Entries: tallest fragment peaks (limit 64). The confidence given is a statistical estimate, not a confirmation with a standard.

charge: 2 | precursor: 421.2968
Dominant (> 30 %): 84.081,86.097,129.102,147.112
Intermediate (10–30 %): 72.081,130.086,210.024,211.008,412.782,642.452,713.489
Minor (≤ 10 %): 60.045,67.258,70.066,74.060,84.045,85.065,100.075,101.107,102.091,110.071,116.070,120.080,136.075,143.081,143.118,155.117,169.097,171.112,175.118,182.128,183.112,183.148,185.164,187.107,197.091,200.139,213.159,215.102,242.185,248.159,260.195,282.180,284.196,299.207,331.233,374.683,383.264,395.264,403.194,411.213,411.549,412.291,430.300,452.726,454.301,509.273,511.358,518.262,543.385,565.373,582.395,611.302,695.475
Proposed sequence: KAVLVALK [near certain, 99%]
Formula: C40H76N10O9
Intensity explained: 73%
Backbone bonds with an ion: 7 of 7
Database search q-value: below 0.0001
Taxon: Homo sapiens
Labelled peaks:
| m/z | ion |
|---|---|
| 72.081 | V immonium |
| 84.081 | K-NH3 immonium |
| 86.097 | L/I immonium |
| 101.107 | a1+ |
| 129.102 | y1-H2O+ |
| 130.086 | y1-NH3+ |
| 147.112 | y1+ |
| 182.128 | b2-H2O+ |
| 183.112 | b2-NH3+ |
| 200.139 | b2+ |
| 242.185 | y2-H2O+ |
| 260.195 | y2+ |
| 282.180 | b3-NH3+ |
| 284.196 | int(AVL) |
| 299.207 | b3+ |
| 331.233 | y3+ |
| 383.264 | int(AVLV) |
| 395.264 | b4-NH3+ |
| 412.291 | b4+ |
| 412.782 | precursor-NH3++ |
| 430.300 | y4+ |
| 511.358 | b5+ |
| 543.385 | y5+ |
| 565.373 | b6-NH3+ |
| 582.395 | b6+ |
| 642.452 | y6+ |
| 695.475 | b7+ |
| 713.489 | y7+ |

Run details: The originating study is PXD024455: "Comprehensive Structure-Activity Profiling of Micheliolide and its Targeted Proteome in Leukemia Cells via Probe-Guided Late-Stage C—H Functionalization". This one is from Homo sapiens. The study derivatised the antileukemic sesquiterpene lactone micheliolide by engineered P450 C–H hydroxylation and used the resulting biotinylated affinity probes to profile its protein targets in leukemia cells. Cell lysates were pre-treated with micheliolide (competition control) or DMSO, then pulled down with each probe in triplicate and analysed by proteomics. Sample conditions: strain: M9-ENL1; material: cell lysate; extract: neutravidin pull-down with biotinylated micheliolide probe. The proteins underwent trypsin digestion. The mass spectrometer used was Q Exactive Plus, with HCD as the fragmentation method.